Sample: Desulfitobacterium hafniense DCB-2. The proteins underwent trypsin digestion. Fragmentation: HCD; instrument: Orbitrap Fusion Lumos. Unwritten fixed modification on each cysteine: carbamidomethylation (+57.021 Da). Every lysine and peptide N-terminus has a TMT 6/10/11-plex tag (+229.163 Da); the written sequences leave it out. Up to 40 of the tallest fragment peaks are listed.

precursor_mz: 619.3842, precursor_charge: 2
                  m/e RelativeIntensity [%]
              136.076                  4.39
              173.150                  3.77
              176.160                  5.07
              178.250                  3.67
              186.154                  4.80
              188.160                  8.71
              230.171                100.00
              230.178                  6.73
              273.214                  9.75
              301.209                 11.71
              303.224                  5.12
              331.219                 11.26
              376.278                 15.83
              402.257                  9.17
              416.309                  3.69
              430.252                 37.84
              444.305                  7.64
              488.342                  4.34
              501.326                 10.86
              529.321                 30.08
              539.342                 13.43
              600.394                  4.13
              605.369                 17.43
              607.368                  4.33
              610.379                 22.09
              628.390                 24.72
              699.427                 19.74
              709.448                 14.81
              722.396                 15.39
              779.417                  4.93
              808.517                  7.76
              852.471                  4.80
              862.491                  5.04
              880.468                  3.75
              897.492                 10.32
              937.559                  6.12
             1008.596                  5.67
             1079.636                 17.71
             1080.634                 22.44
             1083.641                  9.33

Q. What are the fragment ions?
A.
136.08: Y immonium
230.17: whole tag
273.21: a1
301.21: b1
376.28: y1
402.26: a2
430.25: b2
501.33: a3
529.32: b3
539.34: y2
600.39: a4
610.38: y3
628.39: b4
699.43: b5
709.45: y4
808.52: y5
862.49: b6
937.56: y6

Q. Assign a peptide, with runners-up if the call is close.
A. AEVVAYK
P(correct): 99%

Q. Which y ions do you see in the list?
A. y1, y2, y3, y4, y5 and y6.

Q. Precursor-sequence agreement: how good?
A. The error is +4.4 ppm, given a calculated m/z of 619.3815.